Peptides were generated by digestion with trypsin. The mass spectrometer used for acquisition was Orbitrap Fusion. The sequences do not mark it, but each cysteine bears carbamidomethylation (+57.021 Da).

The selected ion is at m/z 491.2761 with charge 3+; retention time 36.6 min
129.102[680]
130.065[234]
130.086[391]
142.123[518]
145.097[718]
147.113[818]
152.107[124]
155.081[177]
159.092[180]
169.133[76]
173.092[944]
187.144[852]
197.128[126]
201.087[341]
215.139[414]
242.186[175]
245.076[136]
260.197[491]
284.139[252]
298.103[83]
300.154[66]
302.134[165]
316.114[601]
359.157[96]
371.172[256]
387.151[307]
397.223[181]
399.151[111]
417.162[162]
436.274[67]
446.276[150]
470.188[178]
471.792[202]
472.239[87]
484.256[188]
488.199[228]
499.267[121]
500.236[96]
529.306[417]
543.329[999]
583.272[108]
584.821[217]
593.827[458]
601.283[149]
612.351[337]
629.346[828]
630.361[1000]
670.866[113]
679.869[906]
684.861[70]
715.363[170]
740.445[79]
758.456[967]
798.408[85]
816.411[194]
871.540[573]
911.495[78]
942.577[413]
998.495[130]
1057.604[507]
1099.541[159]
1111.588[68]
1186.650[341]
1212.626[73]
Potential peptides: {"ITAEDALKSPWLK": "very high, 99%"}
Modified residues: none
Mass error: -1.2 ppm
Intensity explained: 87%
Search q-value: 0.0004
Observed mass: 1470.806 Da
Residues the ladder does not order: none
Annotated peaks: 129.102 -> y1-H2O, 130.086 -> y1-NH3, 145.097 -> TA-CO internal, 147.113 -> y1, 155.081 -> TA-H2O internal, 159.092 -> imm W, 173.092 -> TA internal, 187.144 -> a2, 197.128 -> b2-H2O, 201.087 -> AE internal, 215.139 -> b2, 242.186 -> y2-H2O, 245.076 -> ED internal, 260.197 -> y2, 284.139 -> PW internal, 298.103 -> AED-H2O internal, 300.154 -> DAL internal, 302.134 -> TAE internal, 316.114 -> AED internal, 371.172 -> SPW internal, 387.151 -> AEDA internal, 397.223 -> PWL internal, 417.162 -> TAED internal, 436.274 -> y7++, 446.276 -> y3, 471.792 -> y8++, 484.256 -> SPWL internal, 499.267 -> KSPW internal, 529.306 -> y9++, 543.329 -> y4, 583.272 -> b6-H2O, 584.821 -> y10-H2O++, 593.827 -> y10++, 601.283 -> b6, 612.351 -> y5-H2O, 629.346 -> y11++, 630.361 -> y5, 670.866 -> y12-H2O++, 679.869 -> y12++, 740.445 -> y6-H2O, 758.456 -> y6, 871.540 -> y7, 942.577 -> y8, 1057.604 -> y9, 1186.650 -> y10, 1212.626 -> b11